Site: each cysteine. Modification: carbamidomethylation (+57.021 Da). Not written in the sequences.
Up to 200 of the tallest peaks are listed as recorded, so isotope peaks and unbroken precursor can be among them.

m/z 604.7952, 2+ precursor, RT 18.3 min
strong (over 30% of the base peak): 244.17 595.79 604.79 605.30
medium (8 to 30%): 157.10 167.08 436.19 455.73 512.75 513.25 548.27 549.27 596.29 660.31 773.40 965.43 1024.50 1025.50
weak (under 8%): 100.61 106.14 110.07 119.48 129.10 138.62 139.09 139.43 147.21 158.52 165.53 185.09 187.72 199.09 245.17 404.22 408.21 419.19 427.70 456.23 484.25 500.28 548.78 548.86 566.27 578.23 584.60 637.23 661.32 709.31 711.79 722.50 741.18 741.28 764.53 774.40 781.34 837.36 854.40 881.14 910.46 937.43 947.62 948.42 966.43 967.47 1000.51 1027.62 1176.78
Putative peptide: (ac)-AAGGHLCQQPK
Certainty: near certain, 99%
Could also be: none
Elemental formula: C50H81N17O16S
Error: -0.8 ppm
Explained intensity: 81%
Protein: Mucin-5B (MUC5B, Q9HC84)
Position in protein: 1535-1545
Observed mass: 1207.576 Da
Matched peaks: 110.07 [imm H], 129.10 [y1-H2O], 157.10 [a2], 167.08 [b2-H2O], 185.09 [b2], 244.17 [y2], 245.17 [y2 M+1], 419.19 [b8++], 436.19 [b5], 455.73 [y7++], 484.25 [y8++], 500.28 [y4], 512.75 [y9++], 513.25 [y9++ M+1], 548.27 [y10++], 548.78 [y10++ M+1], 595.79 [p-H2O++], 596.29 [p-H2O++ M+1], 604.79 [p++], 605.30 [p++ M+1], 660.31 [y5], 661.32 [y5 M+1], 709.31 [b7], 773.40 [y6], 774.40 [y6 M+1], 837.36 [b8], 910.46 [y7], 937.43 [a9], 965.43 [b9], 966.43 [b9 M+1], 967.47 [y8], 1024.50 [y9], 1025.50 [y9 M+1]

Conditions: Taxonomy: Homo sapiens. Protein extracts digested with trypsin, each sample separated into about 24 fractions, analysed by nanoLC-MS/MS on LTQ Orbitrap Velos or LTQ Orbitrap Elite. Protein digestion was performed with trypsin. Which fragmentation method? HCD.